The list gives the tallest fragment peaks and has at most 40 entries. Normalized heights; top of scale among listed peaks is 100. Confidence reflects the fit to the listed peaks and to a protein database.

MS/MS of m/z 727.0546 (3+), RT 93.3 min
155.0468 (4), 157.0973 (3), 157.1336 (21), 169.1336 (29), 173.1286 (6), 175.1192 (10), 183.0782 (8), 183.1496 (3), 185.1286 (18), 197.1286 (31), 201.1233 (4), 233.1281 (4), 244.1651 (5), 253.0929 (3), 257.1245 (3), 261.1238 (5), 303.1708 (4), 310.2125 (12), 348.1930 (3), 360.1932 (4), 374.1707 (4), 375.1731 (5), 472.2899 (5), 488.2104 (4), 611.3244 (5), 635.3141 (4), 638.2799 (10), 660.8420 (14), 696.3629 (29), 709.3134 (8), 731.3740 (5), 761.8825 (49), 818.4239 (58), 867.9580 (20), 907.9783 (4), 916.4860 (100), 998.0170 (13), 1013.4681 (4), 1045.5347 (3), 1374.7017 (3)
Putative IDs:
1. ALYPVIMAGGSGTRFWPLSR: 99%
Mods: none; Monoisotopic mass: 2178.1408 Da; Share of listed intensity explained: 65%; Bond coverage: 9 of 19; Source protein: mannose-1-phosphate guanylyltransferase (MXAN_6501, Q1CY99); Species: Myxococcus xanthus; Observed mass: 2178.142 Da; Order taken from the database: A1-L2, G9-W16, P17-S19
What each peak is: a2 at 157.1336 | PV-CO internal at 169.1336 | LS-CO internal at 173.1286 | y1 at 175.1192 | b2 at 185.1286 | PV internal at 197.1286 | LS internal at 201.1233 | YP-CO internal at 233.1281 | YP internal at 261.1238 | PVI internal at 310.2125 | b3 at 348.1930 | YPV internal at 360.1932 | y4 at 472.2899 | y17^3 at 611.3244 | y12^2 at 660.8420 | y13^2 at 696.3629 | y14^2 at 761.8825 | y15^2 at 818.4239 | y16^2 at 867.9580 | y17-NH3^2 at 907.9783 | y18^2 at 998.0170

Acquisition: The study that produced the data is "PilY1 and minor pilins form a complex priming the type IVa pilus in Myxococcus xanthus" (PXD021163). The origin of the sample is Myxococcus xanthus DK 1622. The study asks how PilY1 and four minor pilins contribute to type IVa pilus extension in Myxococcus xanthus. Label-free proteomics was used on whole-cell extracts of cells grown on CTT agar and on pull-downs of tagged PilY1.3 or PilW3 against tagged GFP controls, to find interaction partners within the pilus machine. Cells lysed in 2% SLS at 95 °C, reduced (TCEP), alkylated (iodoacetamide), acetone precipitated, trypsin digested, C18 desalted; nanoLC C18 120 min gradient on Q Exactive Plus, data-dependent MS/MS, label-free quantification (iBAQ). The sample: strain: DK1622 derivative. Digestion was done with trypsin.